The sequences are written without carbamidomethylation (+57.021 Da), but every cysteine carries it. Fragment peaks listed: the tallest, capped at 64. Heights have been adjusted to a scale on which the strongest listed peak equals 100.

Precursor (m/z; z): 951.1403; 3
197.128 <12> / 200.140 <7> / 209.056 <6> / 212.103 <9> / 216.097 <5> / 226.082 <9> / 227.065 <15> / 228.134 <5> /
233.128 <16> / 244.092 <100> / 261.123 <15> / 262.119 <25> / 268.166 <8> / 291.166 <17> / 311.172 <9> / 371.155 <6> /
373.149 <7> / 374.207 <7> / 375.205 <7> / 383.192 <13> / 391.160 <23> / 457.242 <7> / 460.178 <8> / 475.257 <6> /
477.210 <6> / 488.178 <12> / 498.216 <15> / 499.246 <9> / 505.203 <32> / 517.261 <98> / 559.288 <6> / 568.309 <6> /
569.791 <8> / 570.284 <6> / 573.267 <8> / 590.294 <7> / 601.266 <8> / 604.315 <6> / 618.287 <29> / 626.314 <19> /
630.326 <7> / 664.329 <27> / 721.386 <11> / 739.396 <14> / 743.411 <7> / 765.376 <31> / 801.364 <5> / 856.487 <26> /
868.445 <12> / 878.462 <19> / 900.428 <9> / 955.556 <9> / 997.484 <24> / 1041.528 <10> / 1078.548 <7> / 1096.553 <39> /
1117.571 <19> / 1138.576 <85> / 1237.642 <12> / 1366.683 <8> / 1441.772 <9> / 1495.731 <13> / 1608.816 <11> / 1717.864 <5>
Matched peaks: 291.166 -> y3; 517.261 -> y5; 664.329 -> y6; 765.376 -> y7; 383.192 -> y7^2+; 878.462 -> y8; 1041.528 -> y9; 1138.576 -> y10; 569.791 -> y10^2+; 1237.642 -> y11; 1366.683 -> y12; 1495.731 -> y13; 1608.816 -> y14; 1117.571 -> y20^2+; 244.092 -> b2; 391.160 -> b3; 505.203 -> b4; 618.287 -> b5; 499.246 -> y5-H2O; 226.082 -> b2-H2O; 227.065 -> b2-NH3; 373.149 -> b3-H2O; 488.178 -> b4-NH3; 601.266 -> b5-NH3; 216.097 -> a2; 477.210 -> a4; 590.294 -> a5; 197.128 -> internal-PV; 200.140 -> internal-NI-CO; 228.134 -> internal-NI; 233.128 -> internal-PY-CO; 261.123 -> internal-PY; 262.119 -> internal-FN; 268.166 -> internal-PVA; 371.155 -> internal-PEGS; 374.207 -> internal-PYL; 375.205 -> internal-FNI; 475.257 -> internal-PYLT; 498.216 -> internal-PVADD; 626.314 -> internal-PVADDK
Suggested sequence: DQFNIPVADDKLEEVPYLTFPEGSK
Probability correct: 99%
Molecular formula: C130H195N29O43 | Theoretical neutral mass: 2850.3964 Da | Explained intensity: 75% | Backbone bonds with an ion: 15 of 24 | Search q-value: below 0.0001 | Order not shown by the fragments: D1-Q2, P6-K11, P21-E22, G23-K25

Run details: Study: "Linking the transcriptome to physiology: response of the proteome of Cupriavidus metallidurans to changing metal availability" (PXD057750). The sample was obtained from Cupriavidus metallidurans CH34. Conditions of this sample: medium: Tris-buffered mineral salt medium with sodium gluconate. The peptides result from digestion with trypsin. Mass spectrometer Orbitrap Exploris 480, fragmentation HCD.